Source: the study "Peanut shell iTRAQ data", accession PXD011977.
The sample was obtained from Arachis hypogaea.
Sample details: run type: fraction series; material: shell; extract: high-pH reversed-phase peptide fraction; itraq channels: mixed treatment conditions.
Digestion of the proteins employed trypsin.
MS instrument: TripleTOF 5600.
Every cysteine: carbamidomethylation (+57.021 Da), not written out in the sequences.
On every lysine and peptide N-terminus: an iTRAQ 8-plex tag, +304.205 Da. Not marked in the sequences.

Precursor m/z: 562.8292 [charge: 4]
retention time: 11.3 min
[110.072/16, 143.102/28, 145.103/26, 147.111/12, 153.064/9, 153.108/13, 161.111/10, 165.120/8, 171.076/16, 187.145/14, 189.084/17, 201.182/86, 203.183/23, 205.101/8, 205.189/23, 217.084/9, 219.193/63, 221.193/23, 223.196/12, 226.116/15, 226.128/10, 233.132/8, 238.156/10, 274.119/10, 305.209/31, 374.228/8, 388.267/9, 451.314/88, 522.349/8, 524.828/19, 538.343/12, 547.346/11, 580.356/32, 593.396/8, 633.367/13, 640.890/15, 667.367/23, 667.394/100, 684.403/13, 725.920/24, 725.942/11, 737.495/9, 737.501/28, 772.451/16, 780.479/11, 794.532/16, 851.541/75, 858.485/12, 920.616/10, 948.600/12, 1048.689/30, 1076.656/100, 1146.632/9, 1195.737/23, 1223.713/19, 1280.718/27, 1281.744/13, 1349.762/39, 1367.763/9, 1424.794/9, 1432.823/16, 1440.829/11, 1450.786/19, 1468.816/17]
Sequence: KGGPQFGSTISEK
Posterior probability: 99%
Runners-up: none in contention
PTMs: only the fixed ones | Calculated monoisotopic mass: 2247.2991 Da | Explained intensity: 51% | Bonds covered: 12 of 12
Peak assignments: {"internal ST-18": 171.08, "internal ST": 189.08, "internal PQ": 226.12, "cleaved tag": 305.21, "y(1)": 451.31, "y(2)": 580.36, "b(7)^2": 640.89, "y(3)": 667.39, "b(8)^2": 684.40, "b(9)-18^2": 725.92, "b(1)": 737.50, "y(4)": 780.48, "b(2)": 794.53, "b(3)": 851.54, "b(4)": 948.60, "b(5)": 1076.66, "a(6)": 1195.74, "b(6)": 1223.71, "b(8)-18": 1349.76, "b(8)": 1367.76, "a(9)": 1440.83, "b(9)-18": 1450.79, "b(9)": 1468.82}